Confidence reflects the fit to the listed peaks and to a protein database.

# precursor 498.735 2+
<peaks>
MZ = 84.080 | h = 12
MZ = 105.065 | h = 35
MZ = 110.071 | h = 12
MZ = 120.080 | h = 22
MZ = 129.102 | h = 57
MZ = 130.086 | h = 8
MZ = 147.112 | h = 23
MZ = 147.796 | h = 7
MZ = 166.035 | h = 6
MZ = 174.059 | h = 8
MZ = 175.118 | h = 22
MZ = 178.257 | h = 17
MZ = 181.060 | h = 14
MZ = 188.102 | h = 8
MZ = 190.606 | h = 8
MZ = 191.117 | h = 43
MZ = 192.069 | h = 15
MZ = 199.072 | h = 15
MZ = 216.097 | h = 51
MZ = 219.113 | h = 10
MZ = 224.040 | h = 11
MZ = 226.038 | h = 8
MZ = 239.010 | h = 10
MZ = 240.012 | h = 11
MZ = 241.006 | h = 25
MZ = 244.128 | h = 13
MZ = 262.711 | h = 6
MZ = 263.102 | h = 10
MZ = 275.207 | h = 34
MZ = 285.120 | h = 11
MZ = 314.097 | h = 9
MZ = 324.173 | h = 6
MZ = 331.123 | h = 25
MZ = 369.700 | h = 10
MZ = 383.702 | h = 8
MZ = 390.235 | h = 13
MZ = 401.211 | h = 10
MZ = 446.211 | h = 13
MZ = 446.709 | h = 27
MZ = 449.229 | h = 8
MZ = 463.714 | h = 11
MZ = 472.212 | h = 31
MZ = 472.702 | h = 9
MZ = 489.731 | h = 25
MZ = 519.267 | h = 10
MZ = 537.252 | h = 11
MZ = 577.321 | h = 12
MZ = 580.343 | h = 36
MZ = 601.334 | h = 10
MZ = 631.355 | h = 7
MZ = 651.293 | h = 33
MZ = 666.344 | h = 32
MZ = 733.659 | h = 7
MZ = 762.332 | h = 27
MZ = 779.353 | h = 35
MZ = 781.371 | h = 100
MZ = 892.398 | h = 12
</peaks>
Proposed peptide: SQDFEDKK (0.99)
Explained intensity: 45%
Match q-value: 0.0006
Order taken from the database: S1-Q2, F4-E5
Fragment annotation: [(147.112, "y_1"), (275.207, "y_2"), (390.235, "y_3"), (666.344, "y_5"), (781.371, "y_6"), (216.097, "b_2"), (331.123, "b_3"), (129.102, "y_1-H2O"), (130.086, "y_1-NH3"), (892.398, "y_7-NH3"), (446.211, "y_7-H2O^2+"), (446.709, "y_7-NH3^2+"), (199.072, "b_2-NH3"), (314.097, "b_3-NH3"), (188.102, "a_2"), (489.731, "p-H2O^2+"), (84.080, "Imm-K-NH3"), (120.080, "Imm-F")]

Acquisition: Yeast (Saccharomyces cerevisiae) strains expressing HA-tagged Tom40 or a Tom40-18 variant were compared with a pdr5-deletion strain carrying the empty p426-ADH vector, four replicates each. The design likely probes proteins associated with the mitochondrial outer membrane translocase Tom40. Enzyme used for proteolysis: trypsin. MS2 fragmentation method: HCD.